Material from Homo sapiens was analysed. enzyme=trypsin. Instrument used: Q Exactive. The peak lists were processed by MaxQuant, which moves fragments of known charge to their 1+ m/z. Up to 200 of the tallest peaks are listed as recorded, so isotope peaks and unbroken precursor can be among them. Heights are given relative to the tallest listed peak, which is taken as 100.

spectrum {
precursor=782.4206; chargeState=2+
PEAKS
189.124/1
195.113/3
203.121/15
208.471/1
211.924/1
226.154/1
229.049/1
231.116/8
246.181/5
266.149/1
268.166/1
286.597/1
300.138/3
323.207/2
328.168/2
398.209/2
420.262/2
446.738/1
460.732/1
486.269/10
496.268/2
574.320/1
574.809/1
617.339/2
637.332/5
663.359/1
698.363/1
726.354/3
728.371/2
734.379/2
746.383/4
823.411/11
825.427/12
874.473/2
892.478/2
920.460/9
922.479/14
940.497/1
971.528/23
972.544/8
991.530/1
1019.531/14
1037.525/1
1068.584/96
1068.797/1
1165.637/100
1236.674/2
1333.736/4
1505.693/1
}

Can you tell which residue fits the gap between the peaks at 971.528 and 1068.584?
The interval measures 97.056 and matches proline (P), residue mass 97.053.

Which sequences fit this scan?
VMPAPPPKENAWVK - 0.99

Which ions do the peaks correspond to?
195.113 is internal-PP, 203.121 is a2, 226.154 is internal-PK, 231.116 is b2, 246.181 is y2, 266.149 is internal-PAP, 300.138 is internal-MPA, 323.207 is internal-PPK, 328.168 is b3, 420.262 is internal-PPPK, 486.269 is y8++, 574.320 is y10-H2O++, 574.809 is y10-NH3++, 617.339 is y5, 637.332 is internal-PPKENA, 726.354 is internal-PKENAW, 728.371 is y6-H2O, 746.383 is y6, 874.473 is y7, 971.528 is y8, 1068.584 is y9, 1165.637 is y10, 1236.674 is y11, 1333.736 is y12

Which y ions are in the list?
y2, y5, y6, y7, y8, y9, y10, y11 and y12.

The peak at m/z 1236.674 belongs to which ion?
m/z 1236.674, ion y11, the last 11 residues (APPPKENAWVK), charge 1+.